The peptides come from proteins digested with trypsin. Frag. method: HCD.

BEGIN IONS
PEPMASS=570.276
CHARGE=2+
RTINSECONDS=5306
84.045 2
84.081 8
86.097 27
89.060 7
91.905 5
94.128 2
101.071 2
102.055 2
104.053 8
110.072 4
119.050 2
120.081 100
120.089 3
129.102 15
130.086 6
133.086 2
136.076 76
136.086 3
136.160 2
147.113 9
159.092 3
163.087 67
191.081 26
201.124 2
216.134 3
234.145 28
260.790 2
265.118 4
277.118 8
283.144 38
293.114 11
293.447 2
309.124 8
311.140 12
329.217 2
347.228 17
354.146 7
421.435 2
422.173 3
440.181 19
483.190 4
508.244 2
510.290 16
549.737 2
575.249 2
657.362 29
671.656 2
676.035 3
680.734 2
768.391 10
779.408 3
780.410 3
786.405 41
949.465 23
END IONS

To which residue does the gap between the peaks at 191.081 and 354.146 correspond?
With a residue mass of 163.063, tyrosine (Y) matches the gap of 163.065.

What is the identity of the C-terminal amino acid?
That is lysine (K).

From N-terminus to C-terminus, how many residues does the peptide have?
The peptide has 8 residues.

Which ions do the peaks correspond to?
147.113 = y1; 234.145 = y2; 347.228 = y3; 510.290 = y4; 657.362 = y5; 786.405 = y6; 949.465 = y7; 191.081 = b1; 354.146 = b2; 483.190 = b3; 129.102 = y1-H2O; 130.086 = y1-NH3; 216.134 = y2-H2O; 329.217 = y3-H2O; 768.391 = y6-H2O; 163.087 = a1; 201.124 = int(LS); 265.118 = int(YE-CO); 277.118 = int(EF); 283.144 = int(FY-CO); 293.114 = int(YE); 311.140 = int(FY); 422.173 = int(YEF-H2O); 440.181 = int(YEF); 84.045 = imm. E-H2O; 84.081 = imm. K-NH3; 86.097 = imm. L/I; 102.055 = imm. E; 120.081 = imm. F; 136.076 = imm. Y

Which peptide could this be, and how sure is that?
1. [+43.0058]-FYEFYLSK | 0.99

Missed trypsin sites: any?
None present.

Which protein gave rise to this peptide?
Zinc finger MYM-type protein 3 (ZMYM3, Q14202), residues 1299 to 1306.

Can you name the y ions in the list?
y1, y2, y3, y4, y5, y6 and y7.

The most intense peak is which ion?
Ion imm. F is the peak at m/z 120.081: the immonium ion of phenylalanine.